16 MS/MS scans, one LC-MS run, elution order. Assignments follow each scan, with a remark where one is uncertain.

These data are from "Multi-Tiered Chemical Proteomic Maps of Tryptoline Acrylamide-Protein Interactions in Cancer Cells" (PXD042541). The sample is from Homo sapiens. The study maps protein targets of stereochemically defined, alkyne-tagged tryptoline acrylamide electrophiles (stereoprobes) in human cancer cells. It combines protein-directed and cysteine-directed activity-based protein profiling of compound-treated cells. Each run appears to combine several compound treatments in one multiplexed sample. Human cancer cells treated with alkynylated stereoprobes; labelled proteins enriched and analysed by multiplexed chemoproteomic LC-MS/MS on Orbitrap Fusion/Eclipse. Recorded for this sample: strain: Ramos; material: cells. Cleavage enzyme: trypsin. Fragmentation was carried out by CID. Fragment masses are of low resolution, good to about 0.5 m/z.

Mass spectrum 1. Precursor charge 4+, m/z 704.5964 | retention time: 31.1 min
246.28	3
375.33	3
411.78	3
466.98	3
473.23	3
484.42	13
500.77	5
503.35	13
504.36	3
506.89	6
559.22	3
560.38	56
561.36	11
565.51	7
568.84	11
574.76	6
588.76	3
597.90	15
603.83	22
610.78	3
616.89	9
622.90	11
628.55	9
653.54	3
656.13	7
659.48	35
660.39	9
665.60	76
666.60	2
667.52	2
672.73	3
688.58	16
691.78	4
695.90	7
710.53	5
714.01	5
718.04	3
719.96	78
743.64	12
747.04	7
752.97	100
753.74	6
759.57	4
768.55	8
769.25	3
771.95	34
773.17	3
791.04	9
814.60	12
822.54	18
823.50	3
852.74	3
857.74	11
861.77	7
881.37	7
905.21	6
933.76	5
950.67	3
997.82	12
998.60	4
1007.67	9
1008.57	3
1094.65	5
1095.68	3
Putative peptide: [TMTpro]-NNYRN[Deamidated]AHSATTWSGQYVGGAEAR
Confidence: 45%
Other candidates: [TMTpro]-N[Deamidated]NYRNAHSATTWSGQYVGGAEAR 30%; [TMTpro]-NN[Deamidated]YRNAHSATTWSGQYVGGAEAR 15%; [TMTpro]-NNYR[Deamidated]NAHSATTWSGQYVGGAEAR 5%
Species: Streptomyces avidinii
Ions assigned, taking the likeliest candidate: 752.97 b17(3+), 719.96 b16(3+), 665.60 b15(3+), 560.38 y6, 659.48 y7, 771.95 b18(3+), 603.83 b13(3+), 822.54 y8, 484.42 b5(2+), 503.35 y5, 814.60 b20(3+), 997.82 b15(2+), 561.36 y6 M+1, 857.74 b21(3+), 622.90 b14(3+) or b8-18(2+), 660.39 y7 M+1, 791.04 b19(3+), 1007.67 y10, 861.77 b12(2+), 905.21 b13(2+), 1094.65 y11, 950.67 y9, 1008.57 y10 M+1, 823.50 y8 M+1, 246.28 y2, 718.04 b10(2+), 375.33 y3, 411.78 y8(2+), 1095.68 y11 M+1

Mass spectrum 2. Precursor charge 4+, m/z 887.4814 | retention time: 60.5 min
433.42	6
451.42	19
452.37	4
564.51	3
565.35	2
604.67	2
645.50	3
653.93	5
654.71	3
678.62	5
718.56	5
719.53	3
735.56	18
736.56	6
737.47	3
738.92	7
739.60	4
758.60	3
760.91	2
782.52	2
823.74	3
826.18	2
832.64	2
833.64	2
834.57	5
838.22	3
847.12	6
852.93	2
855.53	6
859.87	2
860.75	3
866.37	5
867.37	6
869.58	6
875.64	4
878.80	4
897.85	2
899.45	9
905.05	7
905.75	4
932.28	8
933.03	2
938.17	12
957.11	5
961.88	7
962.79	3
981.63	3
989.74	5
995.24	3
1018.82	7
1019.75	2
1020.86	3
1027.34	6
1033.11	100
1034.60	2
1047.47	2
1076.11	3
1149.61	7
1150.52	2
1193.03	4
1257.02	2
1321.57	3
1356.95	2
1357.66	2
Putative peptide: [TMTpro]-QK[TMTpro]PMNVGLSETQN[Deamidated]GGM[Oxidation]SQEAVGNIK[TMTpro]
Confidence: 75%
Other candidates: [TMTpro]-QK[TMTpro]PMNVGLSETQ[Deamidated]NGGM[Oxidation]SQEAVGNIK[TMTpro] 15%
Species: Homo sapiens
Ions assigned, taking the likeliest candidate: 1033.11 y24-18(3+) or b24(3+), 451.42 y1, 735.56 y4, 736.56 y4 M+1, 678.62 y3, 834.57 y5, 905.75 y6, 452.37 y1 M+1, 564.51 y2, 1076.11 b15(2+), 1034.60 y7

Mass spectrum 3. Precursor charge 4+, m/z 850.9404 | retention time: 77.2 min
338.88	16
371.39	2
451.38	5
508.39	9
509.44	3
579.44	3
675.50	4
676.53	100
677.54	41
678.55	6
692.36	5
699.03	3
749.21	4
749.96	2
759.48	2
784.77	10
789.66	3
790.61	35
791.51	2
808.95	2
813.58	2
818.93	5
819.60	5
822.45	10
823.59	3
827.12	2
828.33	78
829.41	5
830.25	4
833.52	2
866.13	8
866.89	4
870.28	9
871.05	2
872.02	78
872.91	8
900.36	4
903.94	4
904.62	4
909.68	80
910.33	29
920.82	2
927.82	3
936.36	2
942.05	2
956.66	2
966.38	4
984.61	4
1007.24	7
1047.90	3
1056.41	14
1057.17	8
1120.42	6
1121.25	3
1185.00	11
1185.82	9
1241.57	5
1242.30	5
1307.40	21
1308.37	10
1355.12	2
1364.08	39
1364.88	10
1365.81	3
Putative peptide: [TMTpro]-GGPPGQFHDN[Deamidated]ANGGQNGTVQEIMIPAGK[TMTpro]
Confidence: 35%
Other candidates: [TMTpro]-GGPPGQFHDNAN[Deamidated]GGQNGTVQEIMIPAGK[TMTpro] 30%; [TMTpro]-GGPPGQ[Deamidated]FHDNANGGQNGTVQEIMIPAGK[TMTpro] 15%; [TMTpro]-GGPPGQFHDNANGGQN[Deamidated]GTVQEIMIPAGK[TMTpro] 10%
Species: Homo sapiens
Ions assigned, taking the likeliest candidate: 676.53 y4, 677.54 y4 M+1, 338.88 y4(2+), 1056.41 b19(2+), 1185.00 b21(2+), 870.28 b15(2+), 508.39 y2, 692.36 b11(2+), 451.38 y1, 789.66 y5, 579.44 y3, 509.44 y2 M+1

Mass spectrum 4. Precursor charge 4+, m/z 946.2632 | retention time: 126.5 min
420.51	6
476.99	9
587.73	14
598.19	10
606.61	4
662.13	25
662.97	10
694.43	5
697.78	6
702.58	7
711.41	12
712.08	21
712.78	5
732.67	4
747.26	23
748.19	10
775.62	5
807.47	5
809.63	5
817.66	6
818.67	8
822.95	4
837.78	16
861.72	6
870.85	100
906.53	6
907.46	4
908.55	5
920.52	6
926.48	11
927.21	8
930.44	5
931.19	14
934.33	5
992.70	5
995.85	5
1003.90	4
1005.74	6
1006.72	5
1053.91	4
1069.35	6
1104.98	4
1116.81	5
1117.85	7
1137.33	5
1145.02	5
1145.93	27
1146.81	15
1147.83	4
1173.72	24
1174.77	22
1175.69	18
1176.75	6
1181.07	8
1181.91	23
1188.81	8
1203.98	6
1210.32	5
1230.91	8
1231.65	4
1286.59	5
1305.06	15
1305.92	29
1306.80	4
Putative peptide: [TMTpro]-AYYHLLEQVAPK[TMTpro]GDEEGVPAVVIDM[Oxidation]SGLR via the M+1 peak
Confidence: 85%
Modified residues: a TMTpro tag on the N-terminus, a TMTpro tag on K12 and oxidation on M25 | Chemical formula: C157[13C]14H272N38[15N]4O51S | Calculated mass: 3780.0053 Da | Intensity explained: 26% | Bonds covered: 10 of 28 | Species: Homo sapiens | Stretches of unproven order: A1-L5, L6-E7, P11-V18, P19-A20, D24-R29
Ions assigned: 662.13 b8(2+), 1173.72 y11, 747.26 b10(2+), 1174.77 y11 M+1, 1305.06 b18(2+), 711.41 b9(2+), 926.48 b20(3+), 598.19 b7(2+), 476.99 b5(2+), 906.53 y8, 807.47 y7, 694.43 y6, 1145.02 y19(2+), 907.46 y8 M+1

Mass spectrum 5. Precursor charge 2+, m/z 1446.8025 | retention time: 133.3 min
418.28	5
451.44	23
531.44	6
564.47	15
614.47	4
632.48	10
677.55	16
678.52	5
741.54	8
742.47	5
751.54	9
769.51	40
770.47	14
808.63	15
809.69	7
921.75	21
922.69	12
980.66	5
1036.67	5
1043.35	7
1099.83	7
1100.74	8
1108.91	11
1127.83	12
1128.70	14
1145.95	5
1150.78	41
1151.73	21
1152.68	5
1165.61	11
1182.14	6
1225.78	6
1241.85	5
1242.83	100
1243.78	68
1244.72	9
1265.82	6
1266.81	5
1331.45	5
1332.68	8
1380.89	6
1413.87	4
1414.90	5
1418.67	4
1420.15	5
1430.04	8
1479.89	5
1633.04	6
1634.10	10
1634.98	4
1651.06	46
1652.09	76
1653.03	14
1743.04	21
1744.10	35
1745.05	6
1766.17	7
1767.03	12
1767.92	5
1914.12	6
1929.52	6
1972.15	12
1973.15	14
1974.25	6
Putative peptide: [TMTpro]-IITHPNFN[Deamidated]GNTLDNDIMLIK[TMTpro]
Confidence: 98%
Modified residues: a TMTpro tag on the N-terminus, deamidation on N8 and a TMTpro tag on K20 | Chemical formula: C117[13C]14H212N28[15N]4O38S | Calculated mass: 2891.5712 Da | Error: +6.6 ppm | Intensity explained: 68% | Bonds covered: 16 of 19 | Species: Sus scrofa | Stretches of unproven order: P5-N6, G9-N10, T11-L12
Ions assigned: 1242.83 b8, 1243.78 b8 M+1, 1651.06 y12, 1150.78 y7, 769.51 b4, 451.44 y1, 1743.04 b13, 1151.73 y7 M+1, 921.75 y5, 677.55 y3, 808.63 y4, 564.47 y2, 1973.15 b15 M+1, 770.47 b4 M+1, 1972.15 b15, 1127.83 b7, 922.69 y5 M+1, 1108.91 b17(2+), 632.48 b3, 751.54 b4-18, 741.54 a4, 1099.83 a7, 1766.17 y13, 809.69 y4 M+1, 1633.04 y12-18, 1225.78 b8-17, 1265.82 y8, 531.44 b2, 418.28 b1, 1036.67 y6, 980.66 b6, 1266.81 y8 M+1, 678.52 y3 M+1, 1414.90 b10 M+1, 1479.89 y10, 1413.87 b10, 614.47 b3-18

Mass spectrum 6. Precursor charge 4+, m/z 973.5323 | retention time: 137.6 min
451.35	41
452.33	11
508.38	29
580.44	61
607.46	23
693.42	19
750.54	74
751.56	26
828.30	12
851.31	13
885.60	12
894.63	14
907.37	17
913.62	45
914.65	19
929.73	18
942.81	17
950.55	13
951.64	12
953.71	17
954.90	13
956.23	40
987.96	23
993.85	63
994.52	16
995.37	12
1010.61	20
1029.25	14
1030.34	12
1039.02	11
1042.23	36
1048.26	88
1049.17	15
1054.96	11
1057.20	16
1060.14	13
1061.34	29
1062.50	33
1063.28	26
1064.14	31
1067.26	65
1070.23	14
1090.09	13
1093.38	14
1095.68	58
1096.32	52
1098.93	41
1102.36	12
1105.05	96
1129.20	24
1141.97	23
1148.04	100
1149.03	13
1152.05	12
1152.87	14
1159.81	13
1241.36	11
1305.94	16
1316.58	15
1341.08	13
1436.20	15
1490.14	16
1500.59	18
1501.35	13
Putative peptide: LDIFK[TMTpro]DFQEETVK[TMTpro]DYEAGQLYGLEK[TMTpro]
Confidence: 90%
Modified residues: a TMTpro tag on K5, a TMTpro tag on K13 and a TMTpro tag on K25 | Chemical formula: C160[13C]21H279N33[15N]6O54 | Calculated mass: 3890.0811 Da | Error: +4.9 ppm | Intensity explained: 47% | Bonds covered: 8 of 24 | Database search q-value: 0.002 | Species: Homo sapiens | Stretches of unproven order: L1-V12, K13-A17, G18-Q19
Ions assigned: 1148.04 b24(3+), 1105.05 b23(3+), 1048.26 b21(3+), 750.54 y4, 1067.26 b22(3+), 993.85 b20(3+), 580.44 y2, 913.62 y5, 451.35 y1, 956.23 b19(3+), 751.56 y4 M+1, 693.42 y3, 914.65 y5 M+1, 1490.14 b20(2+), 1152.87 y15-18(2+), 1341.08 b17(2+), 885.60 b12(2+), 452.33 y1 M+1

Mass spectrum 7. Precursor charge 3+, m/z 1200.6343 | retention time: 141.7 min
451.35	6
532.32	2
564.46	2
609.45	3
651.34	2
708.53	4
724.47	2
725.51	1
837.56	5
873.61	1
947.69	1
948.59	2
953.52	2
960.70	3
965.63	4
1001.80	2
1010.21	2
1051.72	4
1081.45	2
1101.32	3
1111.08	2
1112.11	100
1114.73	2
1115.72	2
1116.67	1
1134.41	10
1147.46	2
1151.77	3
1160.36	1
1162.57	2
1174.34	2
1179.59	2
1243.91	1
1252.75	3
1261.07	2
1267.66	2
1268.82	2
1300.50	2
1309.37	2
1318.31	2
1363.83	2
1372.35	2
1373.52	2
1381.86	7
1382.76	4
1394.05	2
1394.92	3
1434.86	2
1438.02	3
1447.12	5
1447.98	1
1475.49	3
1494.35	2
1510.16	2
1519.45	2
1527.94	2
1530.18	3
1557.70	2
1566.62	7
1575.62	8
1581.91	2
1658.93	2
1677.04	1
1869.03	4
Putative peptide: MLLADQGQSWK[TMTpro]EEVVTVETWQEGSLK[TMTpro]
Confidence: 90%
Modified residues: a TMTpro tag on K11 and a TMTpro tag on K26 | Chemical formula: C148[13C]14H257N35[15N]4O50S | Calculated mass: 3598.8838 Da | Error: -0.8 ppm | Intensity explained: 26% | Bonds covered: 10 of 25 | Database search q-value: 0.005 | Species: Homo sapiens | Stretches of unproven order: M1-V14, T16-V17, S24-L25
Ions assigned: 1575.62 b25(2+), 1381.86 y9, 451.35 y1, 837.56 y5, 1447.12 b22(2+), 965.63 y6, 1051.72 b16-18(2+), 708.53 y4, 1382.76 y9 M+1, 1151.77 y7, 1101.32 b17-18(2+), 960.70 b14(2+), 1252.75 y8, 1475.49 b23(2+), 1309.37 b20-18(2+), 948.59 y6-17, 1581.91 y11, 1010.21 b15(2+)

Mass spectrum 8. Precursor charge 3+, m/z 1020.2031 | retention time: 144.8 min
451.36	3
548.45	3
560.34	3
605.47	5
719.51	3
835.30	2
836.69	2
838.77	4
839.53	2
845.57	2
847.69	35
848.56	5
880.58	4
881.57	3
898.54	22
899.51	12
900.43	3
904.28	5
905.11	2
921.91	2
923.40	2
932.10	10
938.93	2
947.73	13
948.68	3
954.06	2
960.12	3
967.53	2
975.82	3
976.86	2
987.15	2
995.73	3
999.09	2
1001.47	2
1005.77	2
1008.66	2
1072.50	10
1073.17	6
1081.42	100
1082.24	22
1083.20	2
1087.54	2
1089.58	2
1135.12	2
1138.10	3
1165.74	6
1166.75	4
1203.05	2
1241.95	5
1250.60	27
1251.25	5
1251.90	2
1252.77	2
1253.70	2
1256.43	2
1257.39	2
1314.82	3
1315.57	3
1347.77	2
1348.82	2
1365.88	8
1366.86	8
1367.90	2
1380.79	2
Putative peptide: MSLVEPQIPGISIPTDTSNMDLNGPK[TMTpro]
Confidence: 99%
Modified residues: a TMTpro tag on K26 | Chemical formula: C126[13C]7H221N31[15N]2O44S2 | Calculated mass: 3057.5687 Da | Error: +6.1 ppm | Intensity explained: 67% | Bonds covered: 11 of 25 | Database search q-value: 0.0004 | Species: Homo sapiens | Stretches of unproven order: M1-V4, P6-I8, P9-I11, P14-D16, T17-L22
Ions assigned: 1081.42 y18(2+), 847.69 y13(2+), 1250.60 y21(2+), 898.54 b8, 947.73 y15(2+) or y6, 899.51 b8 M+1, 1072.50 y18-18(2+) or y18-17(2+), 1365.88 b13, 1366.86 b13 M+1, 1165.74 b11, 904.28 y14(2+), 605.47 y3, 880.58 b8-18, 1166.75 b11 M+1, 548.45 y2, 451.36 y1, 1314.82 y22(2+), 719.51 y4, 560.34 b5, 1380.79 y10

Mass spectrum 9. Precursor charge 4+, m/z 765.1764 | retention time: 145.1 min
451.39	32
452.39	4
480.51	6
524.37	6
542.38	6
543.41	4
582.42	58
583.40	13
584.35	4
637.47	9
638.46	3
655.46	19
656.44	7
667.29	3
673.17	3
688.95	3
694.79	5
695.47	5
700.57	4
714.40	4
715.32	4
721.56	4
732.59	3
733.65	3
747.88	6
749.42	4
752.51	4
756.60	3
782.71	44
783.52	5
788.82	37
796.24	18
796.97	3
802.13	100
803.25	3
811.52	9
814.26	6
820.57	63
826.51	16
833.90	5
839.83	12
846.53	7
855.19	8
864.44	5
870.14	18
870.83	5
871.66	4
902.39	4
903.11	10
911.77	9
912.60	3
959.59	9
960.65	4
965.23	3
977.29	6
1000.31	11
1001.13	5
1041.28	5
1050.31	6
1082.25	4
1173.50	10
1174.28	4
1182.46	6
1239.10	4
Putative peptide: SVLELIPELNEK[TMTpro]EEAYNSLMK[TMTpro]
Confidence: 99%
Modified residues: a TMTpro tag on K12 and a TMTpro tag on K21 | Chemical formula: C124[13C]14H227N27[15N]4O43S | Calculated mass: 3056.6601 Da | Error: +5.4 ppm | Intensity explained: 51% | Bonds covered: 8 of 20 | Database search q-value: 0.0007 | Species: Homo sapiens | Stretches of unproven order: S1-L5, E8-A15, Y16-N17
Ions assigned: 802.13 y15(3+), 582.42 y2, 782.71 y4, 451.39 y1, 655.46 b6, 826.51 b12-18(2+), 583.40 y2 M+1, 839.83 y16(3+), 1000.31 b15(2+), 637.47 b6-18, 656.44 b6 M+1, 524.37 b5-18, 542.38 b5, 783.52 y4 M+1, 695.47 y3, 452.39 y1 M+1, 752.51 b7, 638.46 b6-18 M+1

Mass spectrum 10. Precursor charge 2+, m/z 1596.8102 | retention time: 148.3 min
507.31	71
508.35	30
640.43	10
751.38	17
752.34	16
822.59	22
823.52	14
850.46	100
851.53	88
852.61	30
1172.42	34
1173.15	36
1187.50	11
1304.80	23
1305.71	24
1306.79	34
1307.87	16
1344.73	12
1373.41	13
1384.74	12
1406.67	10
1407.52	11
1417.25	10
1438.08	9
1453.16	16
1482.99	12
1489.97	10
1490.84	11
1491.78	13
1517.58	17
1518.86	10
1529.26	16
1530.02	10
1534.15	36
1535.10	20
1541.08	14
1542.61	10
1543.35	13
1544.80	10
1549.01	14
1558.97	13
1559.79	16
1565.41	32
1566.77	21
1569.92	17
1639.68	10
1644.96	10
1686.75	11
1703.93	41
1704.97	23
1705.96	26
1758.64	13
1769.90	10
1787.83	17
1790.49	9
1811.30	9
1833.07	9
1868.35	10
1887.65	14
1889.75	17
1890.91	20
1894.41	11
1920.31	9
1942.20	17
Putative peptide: [TMTpro]-SDPFVPPAASSEPLSTPWNELN[Deamidated]YVGGR
Confidence: 15%
Other candidates: [TMTpro]-SDPFVPPAASSEPLSTPWN[Deamidated]ELNYVGGR 10%
Ions assigned, taking the likeliest candidate: 850.46 b5, 507.31 b2, 1703.93 y15, 1172.42 y22(2+), 508.35 b2 M+1, 1305.71 y11, 1704.97 y15 M+1, 822.59 a5, 751.38 b4, 1406.67 y12

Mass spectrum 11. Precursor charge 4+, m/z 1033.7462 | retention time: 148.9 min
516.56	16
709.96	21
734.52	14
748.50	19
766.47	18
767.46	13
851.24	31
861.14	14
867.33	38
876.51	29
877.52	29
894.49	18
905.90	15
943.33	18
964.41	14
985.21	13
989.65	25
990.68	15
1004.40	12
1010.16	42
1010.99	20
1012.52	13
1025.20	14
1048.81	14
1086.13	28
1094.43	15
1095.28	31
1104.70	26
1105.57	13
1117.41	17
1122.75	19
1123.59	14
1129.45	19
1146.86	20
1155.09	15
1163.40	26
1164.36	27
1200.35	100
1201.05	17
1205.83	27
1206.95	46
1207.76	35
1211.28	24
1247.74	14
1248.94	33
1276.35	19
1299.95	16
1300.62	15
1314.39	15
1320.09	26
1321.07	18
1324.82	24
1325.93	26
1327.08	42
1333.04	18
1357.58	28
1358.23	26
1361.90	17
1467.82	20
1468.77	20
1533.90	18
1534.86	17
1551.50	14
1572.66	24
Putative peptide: [TMTpro]-EGSGIGAIDSNLDWSHNFTN[Deamidated]MLGYTDHQFTELTR
Confidence: 65%
Other candidates: [TMTpro]-EGSGIGAIDSNLDWSHN[Deamidated]FTNMLGYTDHQFTELTR 25%
Species: Homo sapiens
Ions assigned, taking the likeliest candidate: 1206.95 y20(2+), 1010.16 y25(3+), 867.33 y21(3+), 1248.94 b31(3+), 1095.28 y18(2+), 877.52 y7-17, 876.51 b7, 1357.58 y22(2+), 1205.83 b30(3+), 1104.70 b9, 989.65 b8, 1211.28 b20(2+), 1572.66 y26(2+), 1468.77 y12 M+1, 1467.82 y12, 748.50 b5, 1533.90 b13, 943.33 y23(3+), 766.47 y6, 894.49 y7, 1361.90 b23(2+), 1534.86 b13 M+1, 516.56 y8(2+), 990.68 b8 M+1, 1551.50 b26(2+), 1048.81 y26(3+), 1247.74 y10, 734.52 y12(2+), 1105.57 b9 M+1

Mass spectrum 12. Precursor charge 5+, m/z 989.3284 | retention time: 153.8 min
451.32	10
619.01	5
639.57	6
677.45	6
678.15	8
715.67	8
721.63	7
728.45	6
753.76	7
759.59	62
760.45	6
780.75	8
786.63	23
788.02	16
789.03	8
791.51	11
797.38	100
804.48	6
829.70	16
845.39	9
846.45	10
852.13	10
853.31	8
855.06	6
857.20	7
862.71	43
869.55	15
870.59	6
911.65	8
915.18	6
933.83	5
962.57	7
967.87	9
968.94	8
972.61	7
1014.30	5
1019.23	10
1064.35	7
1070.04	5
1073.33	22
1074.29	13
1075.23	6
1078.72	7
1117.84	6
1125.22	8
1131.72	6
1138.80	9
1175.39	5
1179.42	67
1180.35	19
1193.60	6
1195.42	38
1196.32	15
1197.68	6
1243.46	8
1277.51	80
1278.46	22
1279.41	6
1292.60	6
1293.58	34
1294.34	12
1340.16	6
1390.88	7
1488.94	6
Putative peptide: [TMTpro]-EPILNIHDLTQIHSDMN[Deamidated]LPVPDPILLTNSHDGLDGPTYK[TMTpro]
Confidence: 35%
Other candidates: [TMTpro]-EPILNIHDLTQIHSDMNLPVPDPILLTNSHDGLDGPTYK[TMTpro] via the M+1 peak 10%; [TMTpro]-EPILN[Deamidated]IHDLTQIHSDMNLPVPDPILLTNSHDGLDGPTYK[TMTpro] 10%; [TMTpro]-EPILNIHDLTQIHSDMNLPVPDPILLTN[Deamidated]SHDGLDGPTYK[TMTpro] 10%
Ions assigned, taking the likeliest candidate: 1277.51 y21(2+), 1179.42 y19(2+), 862.71 b20(3+), 1195.42 b18(2+), 1293.58 b20(2+), 786.63 y19(3+), 869.55 y5, 852.13 y21(3+), 451.32 y1, 715.67 y3, 911.65 y14(2+), 870.59 y5 M+1, 855.06 y13(2+), 804.48 y12(2+), 915.18 b13(2+), 619.01 b8(2+)

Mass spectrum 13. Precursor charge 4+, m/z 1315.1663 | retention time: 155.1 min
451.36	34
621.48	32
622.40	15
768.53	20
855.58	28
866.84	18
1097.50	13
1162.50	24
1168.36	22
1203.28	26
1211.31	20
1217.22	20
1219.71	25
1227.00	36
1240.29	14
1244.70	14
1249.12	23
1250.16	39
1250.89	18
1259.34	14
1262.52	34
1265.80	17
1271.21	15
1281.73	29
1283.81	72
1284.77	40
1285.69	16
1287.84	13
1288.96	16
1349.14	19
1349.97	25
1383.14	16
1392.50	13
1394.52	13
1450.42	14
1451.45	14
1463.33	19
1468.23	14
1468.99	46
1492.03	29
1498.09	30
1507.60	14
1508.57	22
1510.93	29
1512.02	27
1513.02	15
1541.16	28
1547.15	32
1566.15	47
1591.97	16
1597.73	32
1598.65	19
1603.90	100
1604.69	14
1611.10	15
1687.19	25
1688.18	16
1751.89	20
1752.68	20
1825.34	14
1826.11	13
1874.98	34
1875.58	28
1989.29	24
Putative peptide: [TMTpro]-TASIK[TMTpro]PEVALLDTQDMENMSDDDGWEFVNLGDQQSFGIK[TMTpro] via the M+1 peak
Confidence: 30%
Other candidates: [TMTpro]-TASIK[TMTpro]PEVALLDTQDMEN[Deamidated]MSDDDGWEFVNLGDQQSFGIK[TMTpro] 20%; [TMTpro]-TASIK[TMTpro]PEVALLDTQ[Deamidated]DMENMSDDDGWEFVNLGDQQSFGIK[TMTpro] 15%
Ions assigned, taking the likeliest candidate: 1283.81 y9, 1284.77 y9 M+1, 451.36 y1, 621.48 y3, 1510.93 y11, 855.58 y5, 1512.02 y11 M+1, 768.53 y4, 1349.14 b19(2+), 866.84 b11(2+), 1265.80 y9-18, 1591.97 y12-18, 622.40 y3 M+1, 1507.60 b22(2+), 1468.23 y23(2+), 1392.50 b20(2+)

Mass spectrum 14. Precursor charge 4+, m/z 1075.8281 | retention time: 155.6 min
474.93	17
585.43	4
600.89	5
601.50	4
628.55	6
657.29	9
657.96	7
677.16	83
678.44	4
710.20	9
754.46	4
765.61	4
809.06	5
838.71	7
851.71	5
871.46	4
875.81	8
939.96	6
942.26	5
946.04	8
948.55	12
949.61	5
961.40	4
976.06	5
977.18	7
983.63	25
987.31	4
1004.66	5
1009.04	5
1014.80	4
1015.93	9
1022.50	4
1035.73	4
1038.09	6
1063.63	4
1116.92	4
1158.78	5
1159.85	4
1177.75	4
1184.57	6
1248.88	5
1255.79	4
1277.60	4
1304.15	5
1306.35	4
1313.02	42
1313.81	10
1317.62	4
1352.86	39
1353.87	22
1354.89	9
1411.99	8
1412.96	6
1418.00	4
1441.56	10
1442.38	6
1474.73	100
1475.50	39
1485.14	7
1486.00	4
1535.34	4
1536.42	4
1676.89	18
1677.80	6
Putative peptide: [TMTpro]-LEVSVDGLTLSPDPEER[Deamidated]PGAEGAPLLPPPLPPPSPPGSGR
Confidence: 25%
Ions assigned: 1474.73 b26(2+), 677.16 y14(2+), 1313.02 b23(2+), 1352.86 y14, 1353.87 y14 M+1, 1676.89 b30(2+), 474.93 y10(2+), 948.55 y10, 1441.56 y29(2+), 657.29 y7, 710.20 b11(2+), 838.71 y17(2+), 1004.66 b7, 949.61 y10 M+1, 754.46 y8, 1277.60 b22(2+), 1255.79 y13

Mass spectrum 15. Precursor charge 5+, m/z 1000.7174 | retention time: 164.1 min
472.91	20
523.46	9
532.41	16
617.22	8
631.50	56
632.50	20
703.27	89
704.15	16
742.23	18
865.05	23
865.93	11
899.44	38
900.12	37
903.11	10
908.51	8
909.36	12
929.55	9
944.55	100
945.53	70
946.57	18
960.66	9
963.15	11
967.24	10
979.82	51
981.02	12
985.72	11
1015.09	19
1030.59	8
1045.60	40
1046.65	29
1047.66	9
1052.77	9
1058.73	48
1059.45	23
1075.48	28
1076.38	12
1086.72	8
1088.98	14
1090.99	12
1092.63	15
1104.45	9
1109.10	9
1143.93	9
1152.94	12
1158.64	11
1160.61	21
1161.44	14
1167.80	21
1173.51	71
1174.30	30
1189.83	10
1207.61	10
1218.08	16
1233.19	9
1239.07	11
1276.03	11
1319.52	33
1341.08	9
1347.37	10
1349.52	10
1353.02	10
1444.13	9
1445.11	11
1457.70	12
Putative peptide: [TMTpro]-QVVPPFK[TMTpro]PNISGEFGLDNFDSQFTNEPVQLTPDDDDIVR via the M+1 peak
Confidence: 75%
Ions assigned: 944.55 y8, 703.27 b7(2+), 945.53 y8 M+1, 631.50 b3, 1045.60 y9, 1046.65 y9 M+1, 1075.48 b14(2+), 865.05 b10(2+), 1160.61 b16(2+), 472.91 y8(2+), 632.50 b3 M+1, 532.41 b2, 1152.94 y20(2+), 1158.64 y10, 523.46 y9(2+), 1341.08 y23(2+), 617.22 y5

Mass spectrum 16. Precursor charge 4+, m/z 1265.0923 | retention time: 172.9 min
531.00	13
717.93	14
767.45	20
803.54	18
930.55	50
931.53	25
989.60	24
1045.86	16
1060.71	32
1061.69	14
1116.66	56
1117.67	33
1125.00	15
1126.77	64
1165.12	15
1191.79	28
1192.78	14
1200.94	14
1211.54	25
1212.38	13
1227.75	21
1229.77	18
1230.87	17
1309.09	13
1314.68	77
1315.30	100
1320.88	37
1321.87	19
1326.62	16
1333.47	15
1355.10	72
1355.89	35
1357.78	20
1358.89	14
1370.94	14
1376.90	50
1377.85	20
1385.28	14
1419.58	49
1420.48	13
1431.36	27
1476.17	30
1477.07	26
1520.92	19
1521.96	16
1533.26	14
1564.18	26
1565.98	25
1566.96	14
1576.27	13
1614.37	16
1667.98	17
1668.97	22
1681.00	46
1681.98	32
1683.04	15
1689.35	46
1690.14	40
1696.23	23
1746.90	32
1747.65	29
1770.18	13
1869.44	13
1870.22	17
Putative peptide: [TMTpro]-APSENWAMEGGMDPESLLEGDDGK[TMTpro]TYFYQ[Deamidated]LWYDQDYAR
Confidence: 75%
Ions assigned: 1355.10 y19(2+), 1126.77 y25(3+), 1116.66 y8, 930.55 y7, 1689.35 y25(2+), 1681.00 b13, 1320.88 b9, 1117.67 y8 M+1, 1681.98 b13 M+1, 1746.90 y26(2+), 1060.71 b7, 1191.79 b8, 1565.98 b12, 931.53 y7 M+1, 989.60 b6, 1668.97 y12, 1227.75 y28(3+), 767.45 y6, 1321.87 b9 M+1, 1229.77 y9, 803.54 b5, 1230.87 y9 M+1, 1165.12 y26(3+), 1333.47 y31(3+), 1566.96 b12 M+1, 1192.78 b8 M+1, 1061.69 b7 M+1, 1869.44 y29(2+), 531.00 b7(2+), 1576.27 y23(2+)